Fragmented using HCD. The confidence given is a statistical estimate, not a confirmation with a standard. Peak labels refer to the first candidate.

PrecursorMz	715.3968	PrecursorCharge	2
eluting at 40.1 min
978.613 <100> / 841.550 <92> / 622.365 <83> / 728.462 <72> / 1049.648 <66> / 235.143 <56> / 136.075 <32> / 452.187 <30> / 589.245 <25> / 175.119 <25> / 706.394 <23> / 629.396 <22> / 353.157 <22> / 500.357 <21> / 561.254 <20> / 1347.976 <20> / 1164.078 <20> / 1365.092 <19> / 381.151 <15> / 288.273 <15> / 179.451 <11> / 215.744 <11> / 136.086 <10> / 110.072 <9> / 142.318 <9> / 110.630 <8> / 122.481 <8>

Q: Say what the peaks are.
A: 175.119 is y1, 500.357 is y4, 629.396 is y5, 728.462 is y6, 841.550 is y7, 978.613 is y8, 1049.648 is y9, 622.365 is y11++, 381.151 is b4, 452.187 is b5, 589.245 is b6, 353.157 is a4, 561.254 is a6, 706.394 is precursor-H2O++, 110.072 is imm(H)

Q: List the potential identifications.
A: ADGHAHIVELLVR 99%